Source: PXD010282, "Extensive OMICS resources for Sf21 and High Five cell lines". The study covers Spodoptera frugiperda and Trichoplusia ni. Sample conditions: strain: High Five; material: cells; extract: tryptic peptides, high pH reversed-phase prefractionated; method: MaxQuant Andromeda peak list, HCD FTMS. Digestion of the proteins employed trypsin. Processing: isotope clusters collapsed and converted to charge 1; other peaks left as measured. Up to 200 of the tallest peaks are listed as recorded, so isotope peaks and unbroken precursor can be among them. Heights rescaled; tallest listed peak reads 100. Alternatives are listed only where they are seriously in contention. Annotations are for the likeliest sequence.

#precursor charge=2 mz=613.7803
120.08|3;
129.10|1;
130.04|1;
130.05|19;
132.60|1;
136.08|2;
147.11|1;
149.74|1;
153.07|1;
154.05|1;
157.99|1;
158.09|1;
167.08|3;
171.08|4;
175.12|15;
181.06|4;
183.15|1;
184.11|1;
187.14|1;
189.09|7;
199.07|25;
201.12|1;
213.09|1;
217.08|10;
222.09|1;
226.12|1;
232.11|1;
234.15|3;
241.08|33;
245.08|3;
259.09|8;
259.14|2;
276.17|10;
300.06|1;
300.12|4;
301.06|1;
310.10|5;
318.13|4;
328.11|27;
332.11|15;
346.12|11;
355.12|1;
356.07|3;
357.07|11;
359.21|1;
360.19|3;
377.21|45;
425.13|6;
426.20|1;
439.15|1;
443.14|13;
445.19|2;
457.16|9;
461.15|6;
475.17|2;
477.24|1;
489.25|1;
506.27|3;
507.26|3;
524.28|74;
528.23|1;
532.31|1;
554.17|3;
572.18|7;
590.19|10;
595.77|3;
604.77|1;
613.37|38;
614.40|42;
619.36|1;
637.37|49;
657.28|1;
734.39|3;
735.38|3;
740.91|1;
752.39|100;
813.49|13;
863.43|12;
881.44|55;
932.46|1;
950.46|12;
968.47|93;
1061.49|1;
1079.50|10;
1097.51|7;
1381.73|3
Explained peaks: 175.12 is y1 +R | 276.17 is y2 +T | 377.21 is y3 +T | 524.28 is y4 +F | 637.37 is y5 +L | 752.39 is y6 +D | 881.44 is y7 +E | 968.47 is y8 +S | 1097.51 is y9 +E | 130.05 is b1 +[+42.0106]-S | 259.09 is b2 +E | 346.12 is b3 +S | 475.17 is b4 +E | 590.19 is b5 +D | 158.09 is y1-NH3 | 259.14 is y2-NH3 | 359.21 is y3-H2O | 360.19 is y3-NH3 | 506.27 is y4-H2O | 507.26 is y4-NH3 | 619.36 is y5-H2O | 734.39 is y6-H2O | 863.43 is y7-H2O | 950.46 is y8-H2O | 1079.50 is y9-H2O | 241.08 is b2-H2O | 328.11 is b3-H2O | 457.16 is b4-H2O | 572.18 is b5-H2O | 318.13 is a3 | 604.77 is prec-H2O++ | 189.09 is int. ES-CO | 199.07 is int. ES-H2O | 217.08 is int. ES | 245.08 is int. ED | 332.11 is int. SED | 445.19 is int. SEDL | 461.15 is int. ESED | 477.24 is int. DLFT | 120.08 is immonium F
Suggested sequence: [+42.0106]-SESEDLFTTR 0.99
Matched intensity: 79%
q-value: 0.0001